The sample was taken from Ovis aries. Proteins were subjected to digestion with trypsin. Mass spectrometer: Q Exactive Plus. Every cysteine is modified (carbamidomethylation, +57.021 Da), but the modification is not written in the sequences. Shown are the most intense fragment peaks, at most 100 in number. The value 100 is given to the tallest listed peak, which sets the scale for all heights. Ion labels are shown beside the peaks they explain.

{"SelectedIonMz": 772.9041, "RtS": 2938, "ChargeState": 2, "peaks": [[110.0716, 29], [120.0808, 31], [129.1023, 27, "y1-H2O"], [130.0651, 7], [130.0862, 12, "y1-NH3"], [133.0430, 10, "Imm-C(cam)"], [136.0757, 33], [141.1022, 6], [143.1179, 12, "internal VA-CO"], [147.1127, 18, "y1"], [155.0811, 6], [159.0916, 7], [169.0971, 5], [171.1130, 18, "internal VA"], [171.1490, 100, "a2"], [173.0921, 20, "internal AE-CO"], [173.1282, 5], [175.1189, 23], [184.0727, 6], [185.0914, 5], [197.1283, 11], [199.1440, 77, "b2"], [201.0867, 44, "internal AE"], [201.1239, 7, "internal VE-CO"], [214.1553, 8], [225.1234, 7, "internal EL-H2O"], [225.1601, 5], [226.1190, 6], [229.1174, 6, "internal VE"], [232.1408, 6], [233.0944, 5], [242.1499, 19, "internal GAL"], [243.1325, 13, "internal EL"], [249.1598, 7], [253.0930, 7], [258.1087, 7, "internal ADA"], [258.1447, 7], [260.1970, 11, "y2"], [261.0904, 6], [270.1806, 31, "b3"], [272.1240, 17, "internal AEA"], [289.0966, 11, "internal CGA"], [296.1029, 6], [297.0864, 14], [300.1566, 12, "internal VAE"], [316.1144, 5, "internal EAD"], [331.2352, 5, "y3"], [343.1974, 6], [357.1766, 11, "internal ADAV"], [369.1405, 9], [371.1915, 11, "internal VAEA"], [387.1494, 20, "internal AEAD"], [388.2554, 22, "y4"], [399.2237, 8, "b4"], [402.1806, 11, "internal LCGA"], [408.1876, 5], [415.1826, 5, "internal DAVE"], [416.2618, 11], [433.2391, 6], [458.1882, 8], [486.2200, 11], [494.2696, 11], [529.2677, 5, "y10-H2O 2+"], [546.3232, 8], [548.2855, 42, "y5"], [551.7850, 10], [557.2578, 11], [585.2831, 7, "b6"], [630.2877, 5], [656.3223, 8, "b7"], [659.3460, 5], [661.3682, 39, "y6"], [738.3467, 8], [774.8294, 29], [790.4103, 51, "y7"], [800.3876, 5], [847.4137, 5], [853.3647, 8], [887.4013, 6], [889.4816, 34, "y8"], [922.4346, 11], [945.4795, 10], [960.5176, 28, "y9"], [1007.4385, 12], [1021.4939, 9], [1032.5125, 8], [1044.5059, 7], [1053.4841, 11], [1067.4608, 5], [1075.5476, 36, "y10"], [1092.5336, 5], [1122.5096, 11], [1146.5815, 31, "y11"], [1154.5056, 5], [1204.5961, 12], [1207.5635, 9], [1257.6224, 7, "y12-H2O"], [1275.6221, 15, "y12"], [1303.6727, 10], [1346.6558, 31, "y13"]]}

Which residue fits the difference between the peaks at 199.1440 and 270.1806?
The gap amounts to 71.0366; the matching residue is alanine (A) at residue mass 71.0371.

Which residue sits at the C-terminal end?
K = lysine.

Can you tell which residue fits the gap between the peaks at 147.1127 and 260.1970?
Measured gap 113.0843 versus residue mass 113.0841: a match to leucine or isoleucine (L/I).

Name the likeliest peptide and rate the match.
VVAEADAVELCGALK
Confidence in the match: 0.99
Other candidates: none found

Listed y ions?
y1, y2, y3, y4, y5, y6, y7, y8, y9, y10, y11, y12 and y13.

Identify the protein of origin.
Uncharacterized protein (LOC101103072, A0AC11CBV4), residues 192 to 206 (not unique: other genes encoding it, 1).